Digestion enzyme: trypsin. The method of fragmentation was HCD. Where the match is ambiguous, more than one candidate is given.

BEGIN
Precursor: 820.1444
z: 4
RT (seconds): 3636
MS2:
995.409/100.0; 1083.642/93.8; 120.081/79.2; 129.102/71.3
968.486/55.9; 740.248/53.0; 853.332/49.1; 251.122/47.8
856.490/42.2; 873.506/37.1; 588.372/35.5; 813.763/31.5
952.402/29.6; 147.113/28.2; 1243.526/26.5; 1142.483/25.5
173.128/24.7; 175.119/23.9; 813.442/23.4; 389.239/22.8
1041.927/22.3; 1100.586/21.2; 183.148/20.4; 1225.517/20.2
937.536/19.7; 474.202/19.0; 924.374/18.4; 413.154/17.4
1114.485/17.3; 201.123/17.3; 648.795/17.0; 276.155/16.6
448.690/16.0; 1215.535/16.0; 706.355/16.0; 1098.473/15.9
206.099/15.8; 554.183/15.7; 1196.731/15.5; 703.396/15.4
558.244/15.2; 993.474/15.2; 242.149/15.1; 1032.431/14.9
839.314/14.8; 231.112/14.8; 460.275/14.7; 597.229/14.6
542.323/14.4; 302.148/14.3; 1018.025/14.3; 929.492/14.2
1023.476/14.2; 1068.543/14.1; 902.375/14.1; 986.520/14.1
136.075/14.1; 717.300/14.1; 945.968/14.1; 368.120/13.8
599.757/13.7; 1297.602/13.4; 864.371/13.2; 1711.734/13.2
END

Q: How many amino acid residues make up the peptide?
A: Its length is 29 residues.

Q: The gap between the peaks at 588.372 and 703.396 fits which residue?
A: The observed gap, 115.024, agrees with the residue mass of aspartate (D), 115.027.

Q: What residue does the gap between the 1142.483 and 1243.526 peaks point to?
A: The two peaks differ by 101.043; this matches threonine (T), residue mass 101.048.

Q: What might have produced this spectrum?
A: MFDC(cam)RDVAFTVGEGEDHDIPIGIDKALEK (99%)

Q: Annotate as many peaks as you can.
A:
995.409  b8
1083.642  y10
120.081  imm F
129.102  y1-18
968.486  y18^2
251.122  a2
873.506  y8
588.372  y5
147.113  y1
1243.526  b10
1142.483  b9
173.128  TV-28 internal
389.239  y3
1225.517  b10-18
924.374  b7
413.154  b6^2
1114.485  a9
201.123  TV internal
276.155  y2
1215.535  a10
1196.731  y11
703.396  y6
460.275  y4
542.323  y10^2
1018.025  y19^2
1068.543  y20^2
368.120  DHD internal

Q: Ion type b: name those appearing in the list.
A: b6, b7, b8, b9 and b10.